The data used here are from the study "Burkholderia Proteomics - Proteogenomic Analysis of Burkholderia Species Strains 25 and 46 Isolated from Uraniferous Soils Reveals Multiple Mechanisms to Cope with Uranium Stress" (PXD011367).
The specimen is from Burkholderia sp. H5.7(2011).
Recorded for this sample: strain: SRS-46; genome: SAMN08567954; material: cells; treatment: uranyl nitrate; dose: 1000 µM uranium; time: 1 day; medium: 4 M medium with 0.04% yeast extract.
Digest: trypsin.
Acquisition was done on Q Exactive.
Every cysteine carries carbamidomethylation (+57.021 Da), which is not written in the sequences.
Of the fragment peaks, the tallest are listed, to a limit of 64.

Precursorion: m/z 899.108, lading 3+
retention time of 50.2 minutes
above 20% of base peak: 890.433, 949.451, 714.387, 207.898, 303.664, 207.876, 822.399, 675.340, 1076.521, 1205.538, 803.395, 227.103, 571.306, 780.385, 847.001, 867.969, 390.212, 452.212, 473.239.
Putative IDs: {"LFTM[+15.9949]FAAPPEQQLEWSGAGVEGASR": "90%"}
PTMs: oxidation on M4; Calculated mass: 2694.2748 Da; Explained intensity: 52%; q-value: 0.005; Observed mass: 2694.302 Da
Assignments:
390.212  y4
675.340  y7
803.395  y9
890.433  y10
1076.521  y11
1205.538  y12
949.451  y18++
780.385  b7-H2O
227.103  int. PE
452.212  int. PPEQ